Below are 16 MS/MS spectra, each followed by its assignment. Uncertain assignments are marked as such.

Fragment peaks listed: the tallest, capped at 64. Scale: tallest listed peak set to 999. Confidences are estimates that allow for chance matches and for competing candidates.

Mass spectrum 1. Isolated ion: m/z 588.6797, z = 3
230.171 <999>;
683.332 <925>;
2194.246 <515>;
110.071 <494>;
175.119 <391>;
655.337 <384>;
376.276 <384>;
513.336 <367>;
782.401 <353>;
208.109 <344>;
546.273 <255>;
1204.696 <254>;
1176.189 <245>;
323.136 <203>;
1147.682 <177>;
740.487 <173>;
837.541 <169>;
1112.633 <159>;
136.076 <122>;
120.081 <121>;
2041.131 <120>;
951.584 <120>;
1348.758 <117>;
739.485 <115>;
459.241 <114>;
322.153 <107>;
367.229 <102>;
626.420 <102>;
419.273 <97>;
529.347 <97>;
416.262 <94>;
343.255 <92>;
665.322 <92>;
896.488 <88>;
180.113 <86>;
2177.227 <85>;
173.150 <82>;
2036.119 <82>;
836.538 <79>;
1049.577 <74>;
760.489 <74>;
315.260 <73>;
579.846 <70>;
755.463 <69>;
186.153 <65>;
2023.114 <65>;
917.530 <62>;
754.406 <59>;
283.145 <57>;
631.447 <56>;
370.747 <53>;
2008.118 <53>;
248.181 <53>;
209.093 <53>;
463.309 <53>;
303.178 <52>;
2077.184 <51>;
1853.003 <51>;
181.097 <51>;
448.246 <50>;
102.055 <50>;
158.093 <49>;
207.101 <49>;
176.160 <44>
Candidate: (+229.16)-NDSHVLIELHK(+229.16) with an M+1 precursor (99%)
Elemental formula: C73[13C]8H133N19[15N]2O22
Calculated mass: 1762.0143 Da
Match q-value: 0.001
Neutral mass: 1763.017 Da (M+1 peak)
Assigned peaks: imm. E 102.055, imm. H 110.071, intact tag 230.171, y1 376.276, b6 2+ 448.246, b2 459.241, y2 513.336, b3 546.273, y3 626.420, a4 655.337, b4-H2O 665.322, b4 683.332, a5 754.406, y4 755.463, b5 782.401

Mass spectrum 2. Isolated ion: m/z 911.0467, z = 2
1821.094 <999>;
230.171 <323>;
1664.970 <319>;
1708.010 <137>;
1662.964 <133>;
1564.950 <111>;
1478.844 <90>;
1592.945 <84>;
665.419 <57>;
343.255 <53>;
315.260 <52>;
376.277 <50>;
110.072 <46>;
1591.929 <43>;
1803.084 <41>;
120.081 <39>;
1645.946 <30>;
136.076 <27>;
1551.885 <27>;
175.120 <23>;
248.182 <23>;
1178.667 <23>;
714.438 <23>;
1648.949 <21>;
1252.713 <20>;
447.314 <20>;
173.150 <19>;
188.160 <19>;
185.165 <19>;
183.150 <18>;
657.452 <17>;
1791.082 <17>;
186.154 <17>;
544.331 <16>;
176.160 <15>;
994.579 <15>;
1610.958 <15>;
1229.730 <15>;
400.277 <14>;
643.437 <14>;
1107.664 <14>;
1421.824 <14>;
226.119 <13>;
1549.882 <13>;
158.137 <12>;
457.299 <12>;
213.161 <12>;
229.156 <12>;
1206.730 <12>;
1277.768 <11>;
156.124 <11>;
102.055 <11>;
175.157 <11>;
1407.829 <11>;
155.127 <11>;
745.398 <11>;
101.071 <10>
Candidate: (+229.16)-LGGSAVISLEGK(+229.16)PL and a sodium ion in place of a proton (+21.982 Da), position not fixed by the fragments (40%)
Neutral mass: 1820.079 Da
Assigned peaks: y2 229.156, intact tag 230.171, a1 315.260, b1 343.255, b2 400.277, b3 457.299, b4 544.331, y4 643.437, b6 714.438, y7 994.579, y8 1107.664, b10 1178.667, y9 1206.730, y10 1277.768, y12 1421.824, y13 1478.844, a12 1564.950, b12 1592.945, precursor 1821.094

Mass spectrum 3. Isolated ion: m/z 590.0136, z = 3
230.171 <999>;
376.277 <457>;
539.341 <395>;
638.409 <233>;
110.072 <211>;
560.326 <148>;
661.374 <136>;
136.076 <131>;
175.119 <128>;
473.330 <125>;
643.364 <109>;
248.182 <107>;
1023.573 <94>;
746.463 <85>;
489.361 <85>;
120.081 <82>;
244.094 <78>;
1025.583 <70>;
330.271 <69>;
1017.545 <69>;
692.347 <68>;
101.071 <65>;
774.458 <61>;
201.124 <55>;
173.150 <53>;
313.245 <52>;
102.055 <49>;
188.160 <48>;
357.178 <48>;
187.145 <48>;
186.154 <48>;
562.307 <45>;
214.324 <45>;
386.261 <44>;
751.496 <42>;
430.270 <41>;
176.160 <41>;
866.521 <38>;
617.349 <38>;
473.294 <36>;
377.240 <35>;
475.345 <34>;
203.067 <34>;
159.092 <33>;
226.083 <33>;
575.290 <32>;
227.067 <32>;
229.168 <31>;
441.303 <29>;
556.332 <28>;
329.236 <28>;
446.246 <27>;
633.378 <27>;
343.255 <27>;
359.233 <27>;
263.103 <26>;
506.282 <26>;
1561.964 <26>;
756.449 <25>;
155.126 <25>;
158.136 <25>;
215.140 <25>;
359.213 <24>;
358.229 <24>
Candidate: SDK(+229.16)TLQDIVYK(+229.16) (99%)
Elemental formula: C74[13C]8H136N16[15N]2O24
Calculated mass: 1767.0184 Da
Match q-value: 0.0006
Neutral mass: 1767.019 Da
Assigned peaks: imm. Q 101.071, imm. Y 136.076, b2 203.067, intact tag 230.171, LQD internal 357.178, y1 376.277, y2 539.341, b3 560.326, a4 633.378, y3 638.409, b4-H2O 643.364, b4 661.374, a5 746.463, y4 751.496, b5-H2O 756.449, b5 774.458, y5 866.521, b7 1017.545

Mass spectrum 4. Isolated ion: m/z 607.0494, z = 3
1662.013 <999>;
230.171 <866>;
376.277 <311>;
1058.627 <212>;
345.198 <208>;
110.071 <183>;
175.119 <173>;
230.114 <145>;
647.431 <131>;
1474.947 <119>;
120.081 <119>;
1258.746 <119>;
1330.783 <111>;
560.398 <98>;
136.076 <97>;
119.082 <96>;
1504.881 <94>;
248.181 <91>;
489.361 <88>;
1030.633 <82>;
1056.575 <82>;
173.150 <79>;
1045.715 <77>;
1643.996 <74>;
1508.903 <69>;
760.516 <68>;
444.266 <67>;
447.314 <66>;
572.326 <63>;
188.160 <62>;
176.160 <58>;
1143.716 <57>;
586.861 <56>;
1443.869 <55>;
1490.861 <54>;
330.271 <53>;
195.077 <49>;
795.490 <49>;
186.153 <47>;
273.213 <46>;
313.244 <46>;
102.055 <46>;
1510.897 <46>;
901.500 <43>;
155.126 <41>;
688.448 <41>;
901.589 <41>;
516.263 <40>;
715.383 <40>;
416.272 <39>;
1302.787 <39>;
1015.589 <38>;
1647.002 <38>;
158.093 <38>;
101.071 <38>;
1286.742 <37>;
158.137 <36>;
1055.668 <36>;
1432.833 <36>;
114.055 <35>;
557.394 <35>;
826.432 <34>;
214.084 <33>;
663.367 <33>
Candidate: (+229.16)-DVQK(+229.16)ELSALK(+229.16) with an M+1 precursor (99%)
Elemental formula: C73[13C]12H147N16[15N]3O23
Calculated mass: 1817.1231 Da
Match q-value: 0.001
Neutral mass: 1818.126 Da (M+1 peak)
Assigned peaks: imm. Q 101.071, imm. E 102.055, intact tag 230.171, b1 345.198, y1 376.277, a2 416.272, b2 444.266, y2 489.361, y3 560.398, b3 572.326, y4 647.431, y5 760.516, a5 1030.633, b5 1058.627, b7 1258.746

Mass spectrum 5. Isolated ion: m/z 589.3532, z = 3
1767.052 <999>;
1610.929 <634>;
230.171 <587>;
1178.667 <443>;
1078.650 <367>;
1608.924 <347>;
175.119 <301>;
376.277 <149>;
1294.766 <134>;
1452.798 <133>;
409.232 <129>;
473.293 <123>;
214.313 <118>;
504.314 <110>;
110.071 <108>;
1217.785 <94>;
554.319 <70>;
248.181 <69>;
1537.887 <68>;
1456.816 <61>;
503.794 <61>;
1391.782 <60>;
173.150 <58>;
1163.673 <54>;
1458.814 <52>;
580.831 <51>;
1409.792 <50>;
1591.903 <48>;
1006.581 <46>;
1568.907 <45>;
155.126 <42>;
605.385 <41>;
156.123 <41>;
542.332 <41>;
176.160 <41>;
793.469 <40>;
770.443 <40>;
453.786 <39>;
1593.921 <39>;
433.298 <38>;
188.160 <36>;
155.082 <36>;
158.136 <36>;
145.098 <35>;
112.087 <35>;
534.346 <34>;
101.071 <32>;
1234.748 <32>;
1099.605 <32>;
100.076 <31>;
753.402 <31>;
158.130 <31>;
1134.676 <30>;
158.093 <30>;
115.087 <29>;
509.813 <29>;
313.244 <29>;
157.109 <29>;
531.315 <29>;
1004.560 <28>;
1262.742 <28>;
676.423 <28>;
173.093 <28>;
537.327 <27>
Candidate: (+229.16)-K(+229.16)VDGGGTSAASK(+229.16) with an M+1 precursor (35%); alternatively K(+229.16)DK(+229.16)ATC(+57.02)VEK(+229.16) (15%); alternatively (+229.16)-KDK(+229.16)ATC(+57.02)VEK(+229.16) (5%)
Neutral mass: 1765.038 Da (M+1 peak)
Assigned peaks (best match): intact tag 230.171, y1 376.277, y3 534.346, b7 2+ 537.327, b8 2+ 580.831, y4 605.385, y6 793.469

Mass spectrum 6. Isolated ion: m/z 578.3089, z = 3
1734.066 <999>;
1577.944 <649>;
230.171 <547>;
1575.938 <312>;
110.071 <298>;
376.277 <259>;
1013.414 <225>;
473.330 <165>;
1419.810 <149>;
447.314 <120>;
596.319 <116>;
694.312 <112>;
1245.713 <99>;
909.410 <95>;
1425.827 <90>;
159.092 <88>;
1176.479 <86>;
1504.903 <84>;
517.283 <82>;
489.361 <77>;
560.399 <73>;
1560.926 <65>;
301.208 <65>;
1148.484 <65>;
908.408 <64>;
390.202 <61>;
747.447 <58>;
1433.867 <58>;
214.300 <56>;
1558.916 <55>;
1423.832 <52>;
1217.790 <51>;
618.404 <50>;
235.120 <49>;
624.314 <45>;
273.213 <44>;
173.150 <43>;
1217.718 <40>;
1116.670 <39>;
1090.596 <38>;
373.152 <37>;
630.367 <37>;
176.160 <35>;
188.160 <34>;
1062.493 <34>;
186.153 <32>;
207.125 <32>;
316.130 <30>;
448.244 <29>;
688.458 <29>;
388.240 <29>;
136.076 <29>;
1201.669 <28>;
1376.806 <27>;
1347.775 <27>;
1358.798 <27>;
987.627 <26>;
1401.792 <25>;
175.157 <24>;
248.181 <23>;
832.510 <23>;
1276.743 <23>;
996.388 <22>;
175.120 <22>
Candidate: (+229.16)-SMMDVDHQIAK(+229.16) (95%)
Elemental formula: C68[13C]8H127N17[15N]2O22S2
Calculated mass: 1731.9054 Da
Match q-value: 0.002
Neutral mass: 1731.905 Da
Assigned peaks: imm. H 110.071, intact tag 230.171, y1 376.277, y2 447.314, b2 448.244, y3 560.399, y4 688.458, b4 694.312, b6 908.408

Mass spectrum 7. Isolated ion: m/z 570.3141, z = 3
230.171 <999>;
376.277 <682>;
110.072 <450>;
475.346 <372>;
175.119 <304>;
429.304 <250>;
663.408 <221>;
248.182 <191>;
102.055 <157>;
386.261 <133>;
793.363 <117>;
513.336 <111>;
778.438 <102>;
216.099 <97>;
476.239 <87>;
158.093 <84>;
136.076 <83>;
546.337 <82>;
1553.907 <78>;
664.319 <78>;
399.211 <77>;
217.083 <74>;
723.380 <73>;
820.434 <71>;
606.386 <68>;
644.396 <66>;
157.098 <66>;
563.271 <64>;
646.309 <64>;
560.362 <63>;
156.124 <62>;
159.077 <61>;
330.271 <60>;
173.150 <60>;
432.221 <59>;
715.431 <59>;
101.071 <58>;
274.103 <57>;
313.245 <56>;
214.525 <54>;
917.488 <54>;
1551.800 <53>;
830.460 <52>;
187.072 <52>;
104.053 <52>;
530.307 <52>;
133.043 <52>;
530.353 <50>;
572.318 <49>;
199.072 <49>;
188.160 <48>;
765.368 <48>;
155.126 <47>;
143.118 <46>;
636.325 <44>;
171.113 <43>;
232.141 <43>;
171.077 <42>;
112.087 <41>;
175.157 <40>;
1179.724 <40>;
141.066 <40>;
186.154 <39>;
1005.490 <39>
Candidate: AK(+229.16)TNADTDGMVK(+229.16) (99%)
Elemental formula: C66[13C]8H127N17[15N]2O24S
Calculated mass: 1707.9231 Da
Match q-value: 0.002
Neutral mass: 1707.920 Da
Assigned peaks: imm. M 104.053, intact tag 230.171, TDG internal 274.103, y1 376.277, b2 429.304, y2 475.346, b3 530.353, y3 606.386, b4 644.396, y4 663.408, b5 715.431, y5 778.438, b6 830.460

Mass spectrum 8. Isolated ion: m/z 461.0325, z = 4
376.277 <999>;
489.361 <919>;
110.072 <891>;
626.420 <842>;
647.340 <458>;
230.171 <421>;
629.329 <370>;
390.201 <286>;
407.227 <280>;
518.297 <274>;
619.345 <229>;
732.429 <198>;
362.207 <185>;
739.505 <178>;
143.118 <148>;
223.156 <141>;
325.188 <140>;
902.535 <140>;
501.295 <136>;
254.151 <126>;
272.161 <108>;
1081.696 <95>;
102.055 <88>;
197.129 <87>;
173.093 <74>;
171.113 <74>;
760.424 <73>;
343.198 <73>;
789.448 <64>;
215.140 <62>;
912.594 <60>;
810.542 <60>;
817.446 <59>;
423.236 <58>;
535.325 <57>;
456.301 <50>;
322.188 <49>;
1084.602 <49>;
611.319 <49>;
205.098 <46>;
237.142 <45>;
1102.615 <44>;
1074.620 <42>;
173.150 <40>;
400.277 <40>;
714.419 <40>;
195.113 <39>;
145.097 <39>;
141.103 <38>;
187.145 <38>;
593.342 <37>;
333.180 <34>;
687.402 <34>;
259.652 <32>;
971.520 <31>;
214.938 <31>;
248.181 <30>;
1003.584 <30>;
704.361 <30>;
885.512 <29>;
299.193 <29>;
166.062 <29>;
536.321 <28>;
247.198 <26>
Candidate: C(+57.02)K(+229.16)ELGITALHIK(+229.16) (99%)
Elemental formula: C77[13C]8H147N19[15N]2O21S
Calculated mass: 1840.1010 Da
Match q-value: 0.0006
Neutral mass: 1840.101 Da
Assigned peaks: imm. E 102.055, imm. H 110.072, LG-CO internal 143.118, TA-CO internal 145.097, LG internal 171.113, TA internal 173.093, IT-CO internal 187.145, IT-H2O internal 197.129, IT internal 215.140, intact tag 230.171, GIT-H2O internal 254.151, b2 2+ 259.652, GIT internal 272.161, ALH internal 322.188, GITA internal 343.198, y1 376.277, TALH internal 423.236, y6 2+ 456.301, y2 489.361, b2 518.297, a3 619.345, y3 626.420, b3-H2O 629.329, b3 647.340, a4 732.429, y4 739.505, b4 760.424, a5 789.448, y5 810.542, b5 817.446, a8 1074.620, y8 1081.696, b8-H2O 1084.602, b8 1102.615

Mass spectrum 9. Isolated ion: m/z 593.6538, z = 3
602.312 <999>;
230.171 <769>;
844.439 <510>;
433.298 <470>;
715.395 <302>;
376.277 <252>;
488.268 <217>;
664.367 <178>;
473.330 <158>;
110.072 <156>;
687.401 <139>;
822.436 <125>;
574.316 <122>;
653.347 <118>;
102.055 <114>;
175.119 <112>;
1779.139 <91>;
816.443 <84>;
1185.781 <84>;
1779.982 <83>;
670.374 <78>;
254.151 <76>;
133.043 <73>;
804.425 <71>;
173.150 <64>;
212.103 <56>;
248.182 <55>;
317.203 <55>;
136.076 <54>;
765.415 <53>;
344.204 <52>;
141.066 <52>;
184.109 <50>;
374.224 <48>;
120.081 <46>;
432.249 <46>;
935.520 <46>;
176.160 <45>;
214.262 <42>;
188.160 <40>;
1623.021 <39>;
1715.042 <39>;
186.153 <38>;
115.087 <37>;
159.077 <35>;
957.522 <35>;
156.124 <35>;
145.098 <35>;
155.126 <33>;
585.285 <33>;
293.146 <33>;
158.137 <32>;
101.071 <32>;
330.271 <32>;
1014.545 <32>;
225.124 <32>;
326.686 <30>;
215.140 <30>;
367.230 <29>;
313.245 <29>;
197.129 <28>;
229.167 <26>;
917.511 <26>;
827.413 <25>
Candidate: (+229.16)-SGNNIELGTAC(+57.02)GK(+229.16) (99%)
Elemental formula: C68[13C]8H129N19[15N]2O25S
Calculated mass: 1777.9398 Da
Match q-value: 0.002
Neutral mass: 1777.940 Da
Assigned peaks: imm. E 102.055, imm. C(cam) 133.043, GT-H2O internal 141.066, GT internal 159.077, intact tag 230.171, b1 317.203, b2 374.224, y1 376.277, y2 433.298, b3 488.268, a4 574.316, b4-NH3 585.285, b4 602.312, y4 664.367, a5 687.401, b5 715.395, y5 765.415, y6-H2O 804.425, a6 816.443, y6 822.436, b6-NH3 827.413, b6 844.439, y7-H2O 917.511, y7 935.520, b7 957.522, b8 1014.545

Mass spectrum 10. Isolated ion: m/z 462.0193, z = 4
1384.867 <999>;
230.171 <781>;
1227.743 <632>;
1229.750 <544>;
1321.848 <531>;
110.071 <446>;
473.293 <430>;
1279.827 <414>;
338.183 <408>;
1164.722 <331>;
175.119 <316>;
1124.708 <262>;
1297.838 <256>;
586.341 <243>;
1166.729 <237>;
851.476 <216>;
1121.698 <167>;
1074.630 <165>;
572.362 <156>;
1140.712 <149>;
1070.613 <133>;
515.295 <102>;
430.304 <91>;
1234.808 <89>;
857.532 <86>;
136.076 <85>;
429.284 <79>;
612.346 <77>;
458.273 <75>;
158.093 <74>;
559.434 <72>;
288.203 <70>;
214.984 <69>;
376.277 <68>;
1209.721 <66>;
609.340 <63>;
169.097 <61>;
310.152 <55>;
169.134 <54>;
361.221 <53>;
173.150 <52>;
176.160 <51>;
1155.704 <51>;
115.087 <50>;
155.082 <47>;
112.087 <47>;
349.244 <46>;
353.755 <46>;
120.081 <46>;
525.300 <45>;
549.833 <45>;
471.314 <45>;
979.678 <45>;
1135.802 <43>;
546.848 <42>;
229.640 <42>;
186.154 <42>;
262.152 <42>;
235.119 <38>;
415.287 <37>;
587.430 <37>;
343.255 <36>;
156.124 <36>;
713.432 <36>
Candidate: K(+229.16)DVLTAHPAAPGPVSR (95%); alternatively (+229.16)-KDVLTAHPAAPGPVSR (5%)
Elemental formula: C79[13C]4H138N23[15N]O23
Calculated mass: 1844.0471 Da
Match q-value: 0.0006
Neutral mass: 1844.048 Da
Assigned peaks (best match): imm. H 110.071, imm. R-NH3 112.087, y1-NH3 158.093, y1 175.119, y4 2+ 229.640, intact tag 230.171, y2 262.152, TAH internal 310.152, y3 361.221, y4 458.273, b2 473.293, y5 515.295, b3 572.362, y6 612.346, y9 851.476, b6 857.532

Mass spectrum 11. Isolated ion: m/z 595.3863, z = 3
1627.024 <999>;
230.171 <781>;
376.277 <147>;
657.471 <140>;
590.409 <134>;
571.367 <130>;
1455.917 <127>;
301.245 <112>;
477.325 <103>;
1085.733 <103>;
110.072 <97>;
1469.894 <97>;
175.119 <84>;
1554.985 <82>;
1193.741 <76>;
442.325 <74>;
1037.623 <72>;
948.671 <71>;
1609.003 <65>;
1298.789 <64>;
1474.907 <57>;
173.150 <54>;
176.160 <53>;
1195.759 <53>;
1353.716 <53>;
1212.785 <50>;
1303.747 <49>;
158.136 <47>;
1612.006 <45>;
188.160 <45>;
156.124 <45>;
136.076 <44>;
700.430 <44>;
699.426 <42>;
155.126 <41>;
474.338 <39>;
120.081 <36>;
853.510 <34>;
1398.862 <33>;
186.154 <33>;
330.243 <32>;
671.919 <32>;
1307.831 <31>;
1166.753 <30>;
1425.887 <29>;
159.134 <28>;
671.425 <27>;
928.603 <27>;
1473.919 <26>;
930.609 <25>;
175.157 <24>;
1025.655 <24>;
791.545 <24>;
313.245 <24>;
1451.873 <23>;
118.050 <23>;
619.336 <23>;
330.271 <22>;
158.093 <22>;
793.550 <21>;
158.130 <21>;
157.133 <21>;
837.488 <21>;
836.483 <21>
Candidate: (+229.16)-VLEQHK(+229.16)LTK(+229.16) with an M+1 precursor (99%)
Elemental formula: C73[13C]12H146N17[15N]3O20
Calculated mass: 1782.1336 Da
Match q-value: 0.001
Neutral mass: 1783.137 Da (M+1 peak)
Assigned peaks: imm. H 110.072, intact tag 230.171, a1 301.245, y1 376.277, b2 442.325, y4 2+ 474.338, y2 477.325, b3 571.367, y3 590.409, b4 699.426, b4 iso1 700.430, b5 836.483, b5 iso1 837.488, b6 1193.741, y6-NH3 1195.759, y6 1212.785

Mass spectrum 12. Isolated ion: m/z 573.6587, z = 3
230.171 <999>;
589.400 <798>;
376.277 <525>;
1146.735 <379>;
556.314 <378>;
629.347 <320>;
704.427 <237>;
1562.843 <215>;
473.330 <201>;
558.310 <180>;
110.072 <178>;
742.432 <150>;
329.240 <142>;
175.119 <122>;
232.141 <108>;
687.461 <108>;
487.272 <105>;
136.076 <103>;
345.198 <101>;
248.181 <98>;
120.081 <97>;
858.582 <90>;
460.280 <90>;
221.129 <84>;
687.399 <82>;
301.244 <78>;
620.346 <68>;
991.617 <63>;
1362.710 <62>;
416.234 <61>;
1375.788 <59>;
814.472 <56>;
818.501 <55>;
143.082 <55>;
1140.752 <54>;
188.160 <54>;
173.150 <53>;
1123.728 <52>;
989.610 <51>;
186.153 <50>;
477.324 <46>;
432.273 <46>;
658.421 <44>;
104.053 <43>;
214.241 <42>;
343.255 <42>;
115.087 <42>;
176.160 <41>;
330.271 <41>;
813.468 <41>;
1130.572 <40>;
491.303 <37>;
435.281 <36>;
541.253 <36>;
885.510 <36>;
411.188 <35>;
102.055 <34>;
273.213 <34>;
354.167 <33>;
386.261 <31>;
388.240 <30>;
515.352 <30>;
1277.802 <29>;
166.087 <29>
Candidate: (+229.16)-DAAAALAAMN(+0.98)GRK(+229.16) (99%)
Elemental formula: C67[13C]8H129N19[15N]2O22S
Calculated mass: 1717.9551 Da
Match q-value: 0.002
Neutral mass: 1717.954 Da
Assigned peaks: imm. M 104.053, intact tag 230.171, b1 345.198, y1 376.277, a2 388.240, b2 416.234, b3 487.272, y2-NH3 515.352, b4 558.310, y3 589.400, b5 629.347, y4-NH3 687.399, y4 704.427, b6 742.432, b7 813.468, b10 1130.572

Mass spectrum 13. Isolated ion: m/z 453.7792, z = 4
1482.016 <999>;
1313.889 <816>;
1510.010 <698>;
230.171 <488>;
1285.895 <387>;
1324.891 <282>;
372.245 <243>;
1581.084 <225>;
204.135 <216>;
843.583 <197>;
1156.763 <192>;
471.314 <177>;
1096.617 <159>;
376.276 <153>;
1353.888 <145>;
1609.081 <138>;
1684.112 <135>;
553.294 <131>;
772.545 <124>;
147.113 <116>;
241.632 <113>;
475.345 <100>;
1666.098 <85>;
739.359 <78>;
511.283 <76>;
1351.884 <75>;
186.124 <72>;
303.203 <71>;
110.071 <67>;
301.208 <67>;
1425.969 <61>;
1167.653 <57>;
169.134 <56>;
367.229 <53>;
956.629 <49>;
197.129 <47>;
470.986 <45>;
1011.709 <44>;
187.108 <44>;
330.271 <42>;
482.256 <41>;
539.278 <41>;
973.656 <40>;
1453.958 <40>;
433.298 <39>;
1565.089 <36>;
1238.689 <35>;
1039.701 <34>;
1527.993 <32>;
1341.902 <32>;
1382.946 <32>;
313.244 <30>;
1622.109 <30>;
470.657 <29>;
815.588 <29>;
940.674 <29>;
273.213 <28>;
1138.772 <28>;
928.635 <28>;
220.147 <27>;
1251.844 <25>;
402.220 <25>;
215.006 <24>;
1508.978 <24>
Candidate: (+229.16)-HDAADK(+229.16)AAVVK(+229.16) (90%)
Elemental formula: C72[13C]12H141N18[15N]3O22
Calculated mass: 1811.0874 Da
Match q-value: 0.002
Neutral mass: 1811.088 Da
Assigned peaks: imm. H 110.071, intact tag 230.171, b2 2+ 241.632, b1 367.229, y1 376.276, y2 475.345, b2 482.256, b3 553.294, b5 739.359, b6 1096.617, b7 1167.653, b8 1238.689

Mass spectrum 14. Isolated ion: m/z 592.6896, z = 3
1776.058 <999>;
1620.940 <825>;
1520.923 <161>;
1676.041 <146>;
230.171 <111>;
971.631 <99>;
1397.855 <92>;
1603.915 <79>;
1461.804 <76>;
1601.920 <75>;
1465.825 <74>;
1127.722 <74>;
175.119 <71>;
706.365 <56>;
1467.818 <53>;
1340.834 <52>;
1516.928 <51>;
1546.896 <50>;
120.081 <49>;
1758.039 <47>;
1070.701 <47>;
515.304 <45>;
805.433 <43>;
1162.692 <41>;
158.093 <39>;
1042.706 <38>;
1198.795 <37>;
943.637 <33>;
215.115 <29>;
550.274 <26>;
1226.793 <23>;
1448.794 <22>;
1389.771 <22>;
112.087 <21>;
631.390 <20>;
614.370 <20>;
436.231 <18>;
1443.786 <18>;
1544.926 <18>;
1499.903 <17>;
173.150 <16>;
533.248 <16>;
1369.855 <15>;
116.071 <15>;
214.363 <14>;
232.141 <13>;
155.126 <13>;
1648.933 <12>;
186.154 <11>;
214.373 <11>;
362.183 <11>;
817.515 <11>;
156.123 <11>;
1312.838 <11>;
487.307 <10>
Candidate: (+229.16)-GK(+100.02)VK(+229.16)VGVNGFGR (90%)
Elemental formula: C74[13C]8H136N20[15N]2O21
Calculated mass: 1775.0459 Da
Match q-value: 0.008
Neutral mass: 1775.047 Da
Assigned peaks: imm. R-NH3 112.087, imm. F 120.081, y1-NH3 158.093, y1 175.119, y2-NH3 215.115, intact tag 230.171, y2 232.141, y3-NH3 362.183, y4 436.231, a2 487.307, b2 515.304, y5-NH3 533.248, y5 550.274, b3 614.370, y10 2+ 631.390, y7 706.365, y8 805.433, a4 943.637, b4 971.631, a5 1042.706, b5 1070.701, b6 1127.722, y9 1162.692, a7 1198.795, b7 1226.793, a8 1312.838, b8 1340.834, a9 1369.855, b9 1397.855, a10 1516.928, b10 1544.926, precursor 1776.058

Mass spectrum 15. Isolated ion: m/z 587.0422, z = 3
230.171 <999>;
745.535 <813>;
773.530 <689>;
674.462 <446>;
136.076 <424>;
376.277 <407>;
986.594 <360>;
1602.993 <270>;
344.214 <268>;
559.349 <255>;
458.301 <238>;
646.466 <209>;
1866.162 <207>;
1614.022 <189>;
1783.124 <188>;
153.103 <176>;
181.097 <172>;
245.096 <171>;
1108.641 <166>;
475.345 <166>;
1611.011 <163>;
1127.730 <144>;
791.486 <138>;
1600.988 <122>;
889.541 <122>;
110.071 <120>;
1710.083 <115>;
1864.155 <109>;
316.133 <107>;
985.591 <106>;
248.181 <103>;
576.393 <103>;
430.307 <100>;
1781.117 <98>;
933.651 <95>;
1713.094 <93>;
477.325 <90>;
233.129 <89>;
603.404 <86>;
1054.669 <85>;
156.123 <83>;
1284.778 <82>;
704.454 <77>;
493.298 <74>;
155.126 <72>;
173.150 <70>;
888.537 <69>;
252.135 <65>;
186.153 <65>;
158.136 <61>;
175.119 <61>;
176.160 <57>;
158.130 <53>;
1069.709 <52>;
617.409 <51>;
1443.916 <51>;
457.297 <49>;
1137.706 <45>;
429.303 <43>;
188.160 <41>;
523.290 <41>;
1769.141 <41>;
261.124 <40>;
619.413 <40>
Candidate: (+229.16)-SK(+229.16)VPPSTQVK(+229.16) with an M+1 precursor (99%)
Elemental formula: C71[13C]12H143N16[15N]3O21
Calculated mass: 1757.1020 Da
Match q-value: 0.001
Neutral mass: 1758.105 Da (M+1 peak)
Assigned peaks: intact tag 230.171, y4-NH3 2+ 344.214, y1 376.277, y2 475.345, y7 2+ 493.298, y3 603.404, a2 646.466, b2 674.462, y4 704.454, a3 745.535, b3 773.530, y5 791.486, y6 888.537, y6 iso1 889.541, y7 985.591, y7 iso1 986.594, b6 1054.669, b7-H2O 1137.706

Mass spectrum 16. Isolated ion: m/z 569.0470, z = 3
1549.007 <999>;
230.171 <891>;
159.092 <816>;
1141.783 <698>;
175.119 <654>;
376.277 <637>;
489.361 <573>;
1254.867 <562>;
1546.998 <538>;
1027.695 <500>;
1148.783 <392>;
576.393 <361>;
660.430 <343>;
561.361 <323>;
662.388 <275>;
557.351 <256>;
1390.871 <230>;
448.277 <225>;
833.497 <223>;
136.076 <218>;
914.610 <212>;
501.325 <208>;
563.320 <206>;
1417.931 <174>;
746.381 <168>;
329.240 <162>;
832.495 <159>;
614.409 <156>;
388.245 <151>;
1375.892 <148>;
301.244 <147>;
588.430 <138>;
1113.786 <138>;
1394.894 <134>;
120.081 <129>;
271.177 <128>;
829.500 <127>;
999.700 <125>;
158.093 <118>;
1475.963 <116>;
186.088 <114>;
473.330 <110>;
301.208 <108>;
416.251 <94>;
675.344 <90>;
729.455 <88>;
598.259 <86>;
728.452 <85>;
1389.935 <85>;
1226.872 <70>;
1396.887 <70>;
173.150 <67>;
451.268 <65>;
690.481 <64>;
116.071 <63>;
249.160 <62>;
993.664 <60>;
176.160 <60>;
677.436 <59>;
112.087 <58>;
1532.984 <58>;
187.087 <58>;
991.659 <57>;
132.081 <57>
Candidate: (+229.16)-VLDK(+229.16)LLLYLR with an M+1 precursor (98%)
Elemental formula: C76[13C]8H144N16[15N]2O18
Calculated mass: 1703.1115 Da
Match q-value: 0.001
Neutral mass: 1704.119 Da (M+1 peak)
Assigned peaks: imm. R-NH3 112.087, imm. Y 136.076, y1-NH3 158.093, y1 175.119, intact tag 230.171, y2-NH3 271.177, a1 301.244, b1 329.240, y3 451.268, b3 557.351, y5 677.436, b4 914.610, a5 999.700, b5 1027.695, y9 1375.892

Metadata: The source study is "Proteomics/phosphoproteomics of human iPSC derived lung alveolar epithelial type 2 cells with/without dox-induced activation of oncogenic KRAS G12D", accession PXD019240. The material is from Homo sapiens. Protease used: trypsin. Recorded on Q Exactive HF-X. Processing: isotope clusters collapsed and converted to charge 1; other peaks left as measured.